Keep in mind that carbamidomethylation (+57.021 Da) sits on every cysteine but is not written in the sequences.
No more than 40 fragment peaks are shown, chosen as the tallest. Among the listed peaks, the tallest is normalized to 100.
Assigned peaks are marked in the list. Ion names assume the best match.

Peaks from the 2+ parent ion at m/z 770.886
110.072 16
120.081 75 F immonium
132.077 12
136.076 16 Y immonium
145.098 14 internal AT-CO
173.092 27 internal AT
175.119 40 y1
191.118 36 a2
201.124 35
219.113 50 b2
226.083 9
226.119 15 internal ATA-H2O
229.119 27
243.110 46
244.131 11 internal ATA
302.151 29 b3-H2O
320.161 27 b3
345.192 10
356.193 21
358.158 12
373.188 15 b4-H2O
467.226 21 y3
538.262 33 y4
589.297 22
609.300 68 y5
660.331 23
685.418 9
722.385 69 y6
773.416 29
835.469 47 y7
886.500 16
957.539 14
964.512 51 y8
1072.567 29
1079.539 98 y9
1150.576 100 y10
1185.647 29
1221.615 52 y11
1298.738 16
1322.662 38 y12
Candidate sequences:
  FATAADELLAAYER | 0.99
Formula: C69H105N17O23 | Matched intensity: 71% | Bond coverage: 11 of 13 | Source protein: Adenylosuccinate lyase (purB, A0ABY3ZEC3) | Protein's organism: Streptomyces rimosus

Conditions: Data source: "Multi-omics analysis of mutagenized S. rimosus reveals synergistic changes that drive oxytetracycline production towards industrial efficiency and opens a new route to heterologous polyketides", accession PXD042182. Organism of origin: Streptomyces rimosus subsp. rimosus. Sample details: material: cells. For digestion, trypsin was used. Tandem mass spectra were obtained on Q Exactive HF. Fragment peaks have been charge-reduced to 1+ wherever their charge could be determined.